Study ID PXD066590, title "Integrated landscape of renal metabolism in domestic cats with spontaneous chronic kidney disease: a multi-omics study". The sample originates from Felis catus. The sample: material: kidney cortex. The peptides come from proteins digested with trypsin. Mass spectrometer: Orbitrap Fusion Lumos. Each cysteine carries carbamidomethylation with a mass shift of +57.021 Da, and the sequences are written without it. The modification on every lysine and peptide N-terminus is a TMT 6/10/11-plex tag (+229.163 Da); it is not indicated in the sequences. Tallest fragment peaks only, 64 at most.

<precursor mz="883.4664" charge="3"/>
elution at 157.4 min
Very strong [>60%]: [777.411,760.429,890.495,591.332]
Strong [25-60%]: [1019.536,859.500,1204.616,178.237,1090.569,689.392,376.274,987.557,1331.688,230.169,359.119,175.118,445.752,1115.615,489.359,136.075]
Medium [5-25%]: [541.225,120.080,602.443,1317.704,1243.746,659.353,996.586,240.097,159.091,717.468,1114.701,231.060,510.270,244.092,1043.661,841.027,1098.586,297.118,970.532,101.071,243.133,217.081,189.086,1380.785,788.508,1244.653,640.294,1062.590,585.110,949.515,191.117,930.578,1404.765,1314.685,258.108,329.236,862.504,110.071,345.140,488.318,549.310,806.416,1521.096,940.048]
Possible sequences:
#1 VFDWIEANLSEQQVASNTLVR (0.99)
Elemental formula: C115[13C]4H187N30[15N]O37
Matched intensity: 64%
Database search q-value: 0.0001
Measured neutral mass: 2647.377 Da
Stretches of unproven order: F2-D3, S16-N17, T18-V20
Fragment assignments: 175.118 y1; 488.318 y4; 689.392 y6; 760.429 y7; 859.500 y8; 987.557 y9; 1115.615 y10; 1244.653 y11; 1331.688 y12; 329.236 b1; 591.332 b3; 777.411 b4; 890.495 b5; 1019.536 b6; 1090.569 b7; 1204.616 b8; 1317.704 b9; 970.532 y9-NH3; 1098.586 y10-NH3; 549.310 y10-H2O^2; 806.416 y15-H2O^2; 862.504 a5; 189.086 int(SE-CO); 217.081 int(SE); 240.097 int(EQ-H2O); 243.133 int(IE); 258.108 int(EQ); 345.140 int(SEQ); 101.071 Imm-Q; 120.080 Imm-F; 159.091 Imm-W; 230.169 intact tag